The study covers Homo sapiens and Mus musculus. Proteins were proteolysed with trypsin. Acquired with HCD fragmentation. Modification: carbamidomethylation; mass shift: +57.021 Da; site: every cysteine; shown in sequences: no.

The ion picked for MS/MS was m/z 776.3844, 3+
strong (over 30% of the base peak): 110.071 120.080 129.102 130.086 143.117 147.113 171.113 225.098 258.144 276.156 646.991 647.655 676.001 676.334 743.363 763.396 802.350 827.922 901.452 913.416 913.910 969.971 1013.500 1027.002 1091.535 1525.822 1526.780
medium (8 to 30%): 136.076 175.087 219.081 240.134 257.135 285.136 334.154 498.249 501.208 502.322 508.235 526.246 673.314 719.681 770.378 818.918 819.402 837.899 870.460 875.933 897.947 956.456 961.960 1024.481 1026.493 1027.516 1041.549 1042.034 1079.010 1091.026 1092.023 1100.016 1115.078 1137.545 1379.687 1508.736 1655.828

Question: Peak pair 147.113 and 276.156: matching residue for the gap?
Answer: With a residue mass of 129.043, glutamate (E) matches the gap of 129.043.

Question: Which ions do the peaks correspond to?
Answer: 110.071 [imm(H)], 120.080 [imm(F)], 129.102 [y1-H2O+], 130.086 [y1-NH3+], 136.076 [imm(Y)], 143.117 [a2+], 147.113 [y1+], 171.113 [b2+], 219.081 [internal MS], 225.098 [internal SH], 258.144 [y2-H2O+], 276.156 [y2+], 285.136 [internal HF], 498.249 [a5+], 501.208 [internal SHFE], 502.322 [y4+], 508.235 [b5-H2O+], 526.246 [b5+], 673.314 [b6+], 676.001 [y16+++], 676.334 [y16+++ 13C], 719.681 [y17+++], 743.363 [y18+++], 763.396 [y12++], 770.378 [p-H2O+++], 802.350 [b7+], 818.918 [y13-H2O++], 819.402 [y13-NH3++], 827.922 [y13++], 901.452 [y14++], 913.416 [b15++], 913.910 [b15++ 13C], 969.971 [b16++], 1013.500 [y16++], 1026.493 [b17++], 1027.002 [b17++ 13C], 1079.010 [y17++], 1091.026 [b18++], 1091.535 [b18++ 13C], 1508.736 [y12-NH3+]

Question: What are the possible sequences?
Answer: VAMSHFEPSEYIRYDLLEK
Reliability: very strong